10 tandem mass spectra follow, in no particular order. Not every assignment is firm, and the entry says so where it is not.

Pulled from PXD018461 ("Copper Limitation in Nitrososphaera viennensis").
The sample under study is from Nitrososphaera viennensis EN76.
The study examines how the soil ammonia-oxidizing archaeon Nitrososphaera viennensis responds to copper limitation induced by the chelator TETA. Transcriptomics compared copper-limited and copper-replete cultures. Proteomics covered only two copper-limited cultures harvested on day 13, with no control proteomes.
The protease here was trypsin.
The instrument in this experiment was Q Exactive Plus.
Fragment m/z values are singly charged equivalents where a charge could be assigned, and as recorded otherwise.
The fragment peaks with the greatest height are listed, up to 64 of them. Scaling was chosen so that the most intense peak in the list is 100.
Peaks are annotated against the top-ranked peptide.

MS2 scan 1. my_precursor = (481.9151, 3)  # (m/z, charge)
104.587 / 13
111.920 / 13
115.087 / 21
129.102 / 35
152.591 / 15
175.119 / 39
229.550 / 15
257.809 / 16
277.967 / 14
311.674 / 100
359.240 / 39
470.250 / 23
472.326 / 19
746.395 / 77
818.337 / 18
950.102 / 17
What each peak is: 746.395 is y6+; 175.119 is y1+; 359.240 is y3+; 470.250 is b5+; 115.087 is a2+; 472.326 is y4+
Proposed sequence: AAGRNPMNC(cam)ILAR
Match confidence: 90%
Close rivals: -
Calculated monoisotopic mass: 1442.7235 Da
Matched intensity: 46%

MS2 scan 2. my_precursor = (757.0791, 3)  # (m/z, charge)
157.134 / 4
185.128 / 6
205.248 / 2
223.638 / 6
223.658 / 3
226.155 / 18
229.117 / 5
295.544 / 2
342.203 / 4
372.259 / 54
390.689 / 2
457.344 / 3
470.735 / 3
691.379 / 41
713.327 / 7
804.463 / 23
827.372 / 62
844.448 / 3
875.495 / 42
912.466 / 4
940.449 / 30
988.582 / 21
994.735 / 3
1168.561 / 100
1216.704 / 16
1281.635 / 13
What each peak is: 1168.561 is b9+; 827.372 is b6+; 372.259 is y3+; 875.495 is y8+; 691.379 is y6+; 940.449 is b7+; 804.463 is y7+; 988.582 is y9+; 226.155 is int. PK; 1216.704 is y11+; 1281.635 is b10+; 713.327 is b5+; 185.128 is int. IA; 229.117 is int. LD; 157.134 is int. IA-CO; 342.203 is int. ILD; 470.735 is b7++
Proposed sequence: RYTYENILDIIAIGFDPKK
Match confidence: 99%
Close rivals: -
Calculated monoisotopic mass: 2268.2154 Da
Matched intensity: 94%

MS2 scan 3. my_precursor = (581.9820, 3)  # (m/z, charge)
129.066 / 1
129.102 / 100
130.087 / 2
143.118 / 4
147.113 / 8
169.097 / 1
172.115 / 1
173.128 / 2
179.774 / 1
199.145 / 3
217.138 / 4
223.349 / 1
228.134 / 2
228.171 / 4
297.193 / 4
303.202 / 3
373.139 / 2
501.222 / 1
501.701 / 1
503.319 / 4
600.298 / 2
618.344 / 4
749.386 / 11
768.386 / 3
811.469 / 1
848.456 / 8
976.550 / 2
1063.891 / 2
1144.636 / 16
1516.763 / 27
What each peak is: 129.102 is y1-H2O+; 1516.763 is y15+; 1144.636 is y11+; 749.386 is y7+; 147.113 is y1+; 848.456 is y8+; 228.171 is b2+; 297.193 is int. PAK; 503.319 is y5+; 618.344 is y6+; 303.202 is y3+; 768.386 is b8+; 976.550 is y9+; 600.298 is b6+; 130.087 is y1-NH3+; 129.066 is int. AG; 169.097 is int. PA
Proposed sequence: VKAGEDPAKVMDSLGVK
Match confidence: 99%
Close rivals: -
Calculated monoisotopic mass: 1742.9237 Da
Matched intensity: 88%

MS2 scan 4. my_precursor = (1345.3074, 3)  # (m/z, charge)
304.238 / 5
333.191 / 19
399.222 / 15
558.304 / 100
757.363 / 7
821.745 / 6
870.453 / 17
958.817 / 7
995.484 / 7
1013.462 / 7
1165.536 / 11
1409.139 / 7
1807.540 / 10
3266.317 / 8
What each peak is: 558.304 is y4+; 333.191 is y2+; 870.453 is b8+; 399.222 is b4+; 757.363 is b7+
Proposed sequence: LGLDETQILTAAQMADRLDYDSVWAM(ox)DHSNVPQWK
Match confidence: 30%
Close rivals: LGLDETQILTAAQM(ox)ADRLDYDSVWAMDHSNVPQWK - 30%; other - 40%

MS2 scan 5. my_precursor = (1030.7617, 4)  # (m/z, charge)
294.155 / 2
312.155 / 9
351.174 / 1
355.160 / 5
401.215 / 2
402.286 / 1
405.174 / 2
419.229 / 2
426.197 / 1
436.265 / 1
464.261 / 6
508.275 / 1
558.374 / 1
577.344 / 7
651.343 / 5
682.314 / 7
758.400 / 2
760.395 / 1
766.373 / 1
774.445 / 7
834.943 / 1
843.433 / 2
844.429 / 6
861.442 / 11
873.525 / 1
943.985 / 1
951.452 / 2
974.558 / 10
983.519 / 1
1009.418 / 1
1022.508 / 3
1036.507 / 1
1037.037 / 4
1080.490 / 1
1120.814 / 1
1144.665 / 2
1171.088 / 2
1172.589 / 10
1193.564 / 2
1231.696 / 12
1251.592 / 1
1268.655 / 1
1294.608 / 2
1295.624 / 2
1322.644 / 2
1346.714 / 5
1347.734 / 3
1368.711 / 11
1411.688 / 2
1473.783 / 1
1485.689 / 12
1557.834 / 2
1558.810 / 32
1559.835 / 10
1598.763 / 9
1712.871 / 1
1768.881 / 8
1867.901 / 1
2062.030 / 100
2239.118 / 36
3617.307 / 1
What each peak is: 2239.118 is y23+; 1231.696 is y12+; 861.442 is b8+; 1368.711 is b13-H2O+; 974.558 is y9+; 1172.589 is b11+; 312.155 is int. PVD; 774.445 is y7+; 844.429 is b8-NH3+; 355.160 is int. PAGE; 843.433 is y16++; 1144.665 is y11+; 419.229 is b4+; 401.215 is b4-H2O+; 1557.834 is y15+; 402.286 is y3+; 426.197 is int. PAGEA; 1268.655 is b12-NH3+; 558.374 is y5+; 873.525 is y8+; 760.395 is b7+
Proposed sequence: IFGTINNTPVDLTFSC(cam)TPAGEAGAQPDNSAVTVSEGVVRK
Match confidence: 90%
Close rivals: -
Calculated monoisotopic mass: 4119.0219 Da
Matched intensity: 35%

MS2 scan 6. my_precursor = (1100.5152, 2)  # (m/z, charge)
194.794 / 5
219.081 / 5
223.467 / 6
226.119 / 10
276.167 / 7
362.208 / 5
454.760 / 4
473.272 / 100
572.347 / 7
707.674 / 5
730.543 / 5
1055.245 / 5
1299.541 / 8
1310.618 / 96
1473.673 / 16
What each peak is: 473.272 is y4+; 1310.618 is y11+; 1473.673 is y12+; 226.119 is int. PQ; 572.347 is y5+; 362.208 is b3+; 219.081 is int. AM(ox)
Proposed sequence: LFTAM(ox)FYPC(cam)NYGFVPQTK
Match confidence: 90%
Close rivals: -
Calculated monoisotopic mass: 2199.0169 Da
Matched intensity: 84%

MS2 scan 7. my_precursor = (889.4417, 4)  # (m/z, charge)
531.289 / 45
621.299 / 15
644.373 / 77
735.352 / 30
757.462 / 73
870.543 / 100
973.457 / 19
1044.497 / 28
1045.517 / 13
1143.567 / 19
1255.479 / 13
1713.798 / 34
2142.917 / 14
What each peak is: 870.543 is y7+; 644.373 is y5+; 757.462 is y6+; 531.289 is y4+; 735.352 is b13++; 621.299 is b11++
Proposed sequence: VRFAHDC(cam)VGQAVENEISQMNNGDILLLENLR
Match confidence: 60%
Close rivals: other - 40%

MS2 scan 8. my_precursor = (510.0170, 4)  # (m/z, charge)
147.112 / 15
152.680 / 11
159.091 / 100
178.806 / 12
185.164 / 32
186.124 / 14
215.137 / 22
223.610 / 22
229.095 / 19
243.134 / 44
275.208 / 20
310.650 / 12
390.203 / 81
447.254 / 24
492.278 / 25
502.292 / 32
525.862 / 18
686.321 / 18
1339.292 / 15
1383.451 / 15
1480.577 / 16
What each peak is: 159.091 is Imm-W; 390.203 is b3+; 243.134 is b2+; 502.292 is y9++; 447.254 is y4+; 215.137 is a2+; 275.208 is y2+; 229.095 is int. NN; 147.112 is y1+; 186.124 is int. KG
Proposed sequence: IEFMWNNVVTDIKGDKK
Match confidence: 90%
Close rivals: -
Calculated monoisotopic mass: 2036.0401 Da
Matched intensity: 65%

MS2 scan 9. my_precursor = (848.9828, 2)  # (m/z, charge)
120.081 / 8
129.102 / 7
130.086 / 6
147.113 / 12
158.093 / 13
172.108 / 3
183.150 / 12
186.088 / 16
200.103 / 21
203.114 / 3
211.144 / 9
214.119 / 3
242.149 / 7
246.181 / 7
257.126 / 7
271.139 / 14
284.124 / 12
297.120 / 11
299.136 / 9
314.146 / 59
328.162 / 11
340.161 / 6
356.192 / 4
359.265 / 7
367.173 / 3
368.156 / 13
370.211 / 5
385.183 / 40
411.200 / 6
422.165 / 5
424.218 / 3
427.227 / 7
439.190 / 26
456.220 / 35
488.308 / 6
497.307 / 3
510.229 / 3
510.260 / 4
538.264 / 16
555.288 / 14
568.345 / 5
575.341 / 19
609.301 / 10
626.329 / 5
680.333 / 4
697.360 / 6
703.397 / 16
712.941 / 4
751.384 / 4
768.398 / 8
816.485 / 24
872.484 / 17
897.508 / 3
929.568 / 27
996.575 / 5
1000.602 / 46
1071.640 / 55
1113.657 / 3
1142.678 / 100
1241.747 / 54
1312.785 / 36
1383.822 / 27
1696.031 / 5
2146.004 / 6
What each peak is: 1142.678 is y11+; 314.146 is b3+; 1071.640 is y10+; 1241.747 is y12+; 1000.602 is y9+; 385.183 is b4+; 1312.785 is y13+; 456.220 is b5+; 1383.822 is y14+; 929.568 is y8+; 439.190 is b5-NH3+; 816.485 is y7+; 200.103 is int. AQ; 575.341 is y5+; 538.264 is b6-NH3+; 186.088 is b2+; 703.397 is y6+; 555.288 is b6+; 271.139 is int. AQA; 368.156 is b4-NH3+; 158.093 is a2+; 147.113 is y1+; 297.120 is b3-NH3+; 609.301 is b7-NH3+; 768.398 is b9+; 359.265 is y3+; 246.181 is y2+; 242.149 is int. LQ; 129.102 is y1-H2O+; 130.086 is y1-NH3+; 697.360 is b8+; 488.308 is y4+; 370.211 is int. QAAV; 626.329 is b7+; 680.333 is b8-NH3+; 172.108 is int. AQ-CO; 367.173 is b4-H2O+; 214.119 is int. AAA
Proposed sequence: NAQAAVAAALLQSELVK
Match confidence: 99%
Close rivals: -
Calculated monoisotopic mass: 1695.9519 Da
Matched intensity: 83%

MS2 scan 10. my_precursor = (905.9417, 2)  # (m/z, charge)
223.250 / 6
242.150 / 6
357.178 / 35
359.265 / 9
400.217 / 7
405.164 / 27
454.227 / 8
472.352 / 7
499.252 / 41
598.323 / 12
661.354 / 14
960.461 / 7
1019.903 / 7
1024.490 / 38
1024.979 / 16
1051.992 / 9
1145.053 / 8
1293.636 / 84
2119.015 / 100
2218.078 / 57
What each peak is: 1293.636 is y12+; 405.164 is b3+
Proposed sequence: MLC(cam)IPMDHGISNGPIR
Match confidence: 60%
Close rivals: other - 40%